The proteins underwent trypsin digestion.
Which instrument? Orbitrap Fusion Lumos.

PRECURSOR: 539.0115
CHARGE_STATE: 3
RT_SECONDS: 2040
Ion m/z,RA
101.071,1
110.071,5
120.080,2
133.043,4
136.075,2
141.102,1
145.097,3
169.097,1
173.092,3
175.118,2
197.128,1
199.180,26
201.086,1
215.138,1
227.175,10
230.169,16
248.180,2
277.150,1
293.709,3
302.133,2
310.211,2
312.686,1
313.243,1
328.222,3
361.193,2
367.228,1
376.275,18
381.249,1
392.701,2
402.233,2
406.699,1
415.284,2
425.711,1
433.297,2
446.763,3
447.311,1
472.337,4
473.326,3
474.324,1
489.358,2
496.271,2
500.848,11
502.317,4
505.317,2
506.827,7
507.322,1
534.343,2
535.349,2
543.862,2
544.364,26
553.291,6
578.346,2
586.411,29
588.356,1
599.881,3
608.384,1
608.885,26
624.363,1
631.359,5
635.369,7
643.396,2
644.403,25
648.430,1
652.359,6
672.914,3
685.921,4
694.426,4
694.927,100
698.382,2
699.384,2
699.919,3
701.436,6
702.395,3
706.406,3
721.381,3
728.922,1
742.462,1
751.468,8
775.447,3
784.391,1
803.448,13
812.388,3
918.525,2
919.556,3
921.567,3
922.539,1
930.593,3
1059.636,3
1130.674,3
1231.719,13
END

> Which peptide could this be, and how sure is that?
* IITAESGK[TMT6plex]PLK[TMT6plex]: 99%

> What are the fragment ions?
376.28 -> y1; 489.36 -> y2; 586.41 -> y3; 293.71 -> y3 2+; 472.34 -> y4 2+; 500.85 -> y5 2+; 544.36 -> y6 2+; 608.89 -> y7 2+; 644.40 -> y8 2+; 694.93 -> y9 2+; 751.47 -> y10 2+; 227.18 -> b2; 328.22 -> b3; 599.88 -> y7-H2O 2+; 685.92 -> y9-H2O 2+; 742.46 -> y10-H2O 2+; 310.21 -> b3-H2O; 381.25 -> b4-H2O; 199.18 -> a2; 145.10 -> internal TA-CO; 173.09 -> internal TA; 197.13 -> internal IT-H2O; 201.09 -> internal AE; 215.14 -> internal IT; 302.13 -> internal TAE; 415.28 -> internal GK[TMT6plex]; 502.32 -> internal SGK[TMT6plex]; 631.36 -> internal ESGK[TMT6plex]; 230.17 -> tag ion

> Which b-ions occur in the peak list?
b2 and b3.

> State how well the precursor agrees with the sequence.
The theoretical value, m/z 539.0113, yields a relative error of +0.3 ppm.

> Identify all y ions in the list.
y1, y2, y3, y4, y5, y6, y7, y8, y9 and y10.